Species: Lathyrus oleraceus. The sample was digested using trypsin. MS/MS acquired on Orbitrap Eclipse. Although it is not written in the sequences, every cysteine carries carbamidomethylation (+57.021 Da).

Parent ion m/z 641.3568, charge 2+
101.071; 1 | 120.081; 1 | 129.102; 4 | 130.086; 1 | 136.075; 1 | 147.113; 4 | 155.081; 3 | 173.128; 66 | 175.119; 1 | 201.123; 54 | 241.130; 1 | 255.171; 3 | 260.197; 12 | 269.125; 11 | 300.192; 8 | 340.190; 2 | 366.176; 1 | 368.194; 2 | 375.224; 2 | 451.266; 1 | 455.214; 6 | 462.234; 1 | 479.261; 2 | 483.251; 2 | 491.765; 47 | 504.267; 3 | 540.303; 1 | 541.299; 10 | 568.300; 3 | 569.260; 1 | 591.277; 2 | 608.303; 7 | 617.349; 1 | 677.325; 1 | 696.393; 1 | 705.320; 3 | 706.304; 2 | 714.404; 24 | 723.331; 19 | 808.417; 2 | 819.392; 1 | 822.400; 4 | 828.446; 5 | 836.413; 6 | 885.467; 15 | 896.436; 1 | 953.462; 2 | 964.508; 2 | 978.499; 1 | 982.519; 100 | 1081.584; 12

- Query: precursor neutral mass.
  1280.699 Da, from (m/z − 1.00728) × 2.

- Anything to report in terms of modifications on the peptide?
  No modification to report.

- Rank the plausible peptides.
  TVVPGNPLEDIK
Estimated confidence: 99%
Other contenders: none

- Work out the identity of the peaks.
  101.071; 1 none | 120.081; 1 none | 129.102; 4 y1-H2O | 130.086; 1 y1-NH3 | 136.075; 1 none | 147.113; 4 y1 | 155.081; 3 PG internal | 173.128; 66 a2 | 175.119; 1 none | 201.123; 54 b2 | 241.130; 1 none | 255.171; 3 none | 260.197; 12 y2 | 269.125; 11 PGN internal | 300.192; 8 b3 | 340.190; 2 none | 366.176; 1 PGNP internal | 368.194; 2 VPGN internal | 375.224; 2 y3 | 451.266; 1 none | 455.214; 6 PLED internal | 462.234; 1 none | 479.261; 2 PGNPL internal | 483.251; 2 y9-NH3^2 | 491.765; 47 y9^2 | 504.267; 3 y4 | 540.303; 1 none | 541.299; 10 y10^2 | 568.300; 3 PLEDI internal | 569.260; 1 none | 591.277; 2 none | 608.303; 7 PGNPLE internal | 617.349; 1 y5 | 677.325; 1 none | 696.393; 1 y6-H2O | 705.320; 3 none | 706.304; 2 none | 714.404; 24 y6 | 723.331; 19 none | 808.417; 2 none | 819.392; 1 none | 822.400; 4 none | 828.446; 5 y7 | 836.413; 6 none | 885.467; 15 y8 | 896.436; 1 none | 953.462; 2 none | 964.508; 2 y9-H2O | 978.499; 1 none | 982.519; 100 y9 | 1081.584; 12 y10

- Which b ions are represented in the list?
  b2 and b3.

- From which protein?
  Geranylgeranyl diphosphate reductase, chloroplastic (KIW84_041657, A0A9D4XD85, Pisum sativum), residues 427 to 438.

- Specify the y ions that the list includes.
  y1, y2, y3, y4, y5, y6, y7, y8, y9 and y10.